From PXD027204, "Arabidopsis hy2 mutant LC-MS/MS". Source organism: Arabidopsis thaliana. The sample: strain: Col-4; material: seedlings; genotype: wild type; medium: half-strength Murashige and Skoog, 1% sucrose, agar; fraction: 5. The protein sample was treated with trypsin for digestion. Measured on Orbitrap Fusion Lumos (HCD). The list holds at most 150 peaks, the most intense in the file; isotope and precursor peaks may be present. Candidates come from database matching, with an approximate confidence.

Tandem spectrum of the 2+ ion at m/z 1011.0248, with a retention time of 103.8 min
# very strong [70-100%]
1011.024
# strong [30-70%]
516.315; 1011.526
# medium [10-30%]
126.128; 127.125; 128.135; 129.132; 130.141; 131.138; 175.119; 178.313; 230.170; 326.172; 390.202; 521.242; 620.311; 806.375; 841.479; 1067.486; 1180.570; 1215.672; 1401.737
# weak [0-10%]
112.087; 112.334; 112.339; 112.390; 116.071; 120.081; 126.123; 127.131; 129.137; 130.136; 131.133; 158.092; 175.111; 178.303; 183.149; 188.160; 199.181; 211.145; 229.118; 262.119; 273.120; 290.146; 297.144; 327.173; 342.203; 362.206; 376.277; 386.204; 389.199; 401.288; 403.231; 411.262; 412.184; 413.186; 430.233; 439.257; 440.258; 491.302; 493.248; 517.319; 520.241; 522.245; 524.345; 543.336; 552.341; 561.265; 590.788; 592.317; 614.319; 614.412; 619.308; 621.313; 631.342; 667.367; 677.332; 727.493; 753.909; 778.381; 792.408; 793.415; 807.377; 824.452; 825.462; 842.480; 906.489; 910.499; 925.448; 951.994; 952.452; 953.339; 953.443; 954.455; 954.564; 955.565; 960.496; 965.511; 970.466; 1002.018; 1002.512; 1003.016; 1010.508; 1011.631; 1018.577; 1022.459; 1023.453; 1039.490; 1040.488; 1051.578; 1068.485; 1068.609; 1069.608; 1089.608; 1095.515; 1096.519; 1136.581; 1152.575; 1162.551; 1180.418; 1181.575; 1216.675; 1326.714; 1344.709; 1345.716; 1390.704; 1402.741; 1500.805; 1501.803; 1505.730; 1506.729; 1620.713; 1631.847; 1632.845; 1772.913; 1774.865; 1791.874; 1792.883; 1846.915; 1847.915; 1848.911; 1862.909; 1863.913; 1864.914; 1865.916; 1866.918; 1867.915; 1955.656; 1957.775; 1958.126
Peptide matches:
  [TMT6plex]-C[Carbamidomethyl]MVGEFNLPLDIIDR: 99%
Modified residues: a TMT 6/10/11-plex tag on the N-terminus and carbamidomethylation on C1 | Formula: C86[13C]4H146N21[15N]O26S2 | Calculated monoisotopic mass: 2020.0325 Da | Intensity explained: 84% | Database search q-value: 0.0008 | Protein match: Geranylgeranyl diphosphate reductase, chloroplastic (CHLP, Q9CA67) | Organism: Arabidopsis thaliana | Measured neutral mass: 2020.035 Da | Residues the ladder does not order: P9-L10
Annotation: 112.087 [imm(R-NH3)] | 120.081 [imm(F)] | 126.123 [reporter] | 126.128 [reporter] | 127.125 [reporter] | 127.131 [reporter] | 128.135 [reporter] | 129.132 [reporter] | 129.137 [reporter] | 130.136 [reporter] | 130.141 [reporter] | 131.133 [reporter] | 131.138 [reporter] | 158.092 [y1-NH3] | 175.119 [y1] | 183.149 [LP-CO internal] | 211.145 [LP internal] | 229.118 [LD internal] | 230.170 [tag ion] | 262.119 [FN internal] | 273.120 [y2-NH3] | 290.146 [y2] | 326.172 [PLD internal] | 327.173 [PLD internal iso1] | 342.203 [LDI internal] | 362.206 [a1] | 386.204 [y3-NH3] | 390.202 [b1] | 403.231 [y3] | 439.257 [LPLD internal] | 440.258 [LPLD internal iso1] | 493.248 [a2] | 516.315 [y4] | 517.319 [y4 iso1] | 521.242 [b2] | 522.245 [b2 iso1] | 552.341 [PLDII internal] | 592.317 [a3] | 614.319 [y5-NH3] | 620.311 [b3] | 621.313 [b3 iso1] | 631.342 [y5] | 667.367 [PLDIID internal] | 677.332 [b4] | 778.381 [a5] | 806.375 [b5] | 807.377 [b5 iso1] | 824.452 [y7-NH3] | 825.462 [y7-NH3 iso1] | 841.479 [y7] | 842.480 [y7 iso1] | 925.448 [a6] | 953.443 [b6] | 954.564 [y8] | 955.565 [y8 iso1] | 1002.018 [precursor-H2O²⁺] | 1002.512 [precursor-NH3²⁺] | 1003.016 [precursor-NH3²⁺ iso1] | 1011.024 [precursor²⁺] | 1011.526 [precursor²⁺ iso1] | 1039.490 [a7] | 1040.488 [a7 iso1] | 1051.578 [y9-NH3] | 1067.486 [b7] | 1068.485 [b7 iso1] | 1068.609 [y9] | 1069.608 [y9 iso1] | 1152.575 [a8] | 1162.551 [b8-H2O] | 1180.570 [b8] | 1181.575 [b8 iso1] | 1215.672 [y10] | 1216.675 [y10 iso1] | 1326.714 [y11-H2O] | 1344.709 [y11] | 1345.716 [y11 iso1] | 1390.704 [b10] | 1401.737 [y12] | 1402.741 [y12 iso1] | 1500.805 [y13] | 1501.803 [y13 iso1] | 1505.730 [b11] | 1506.729 [b11 iso1] | 1631.847 [y14] | 1632.845 [y14 iso1] | 1846.915 [b14] | 1847.915 [b14 iso1] | 1848.911 [b14 iso2]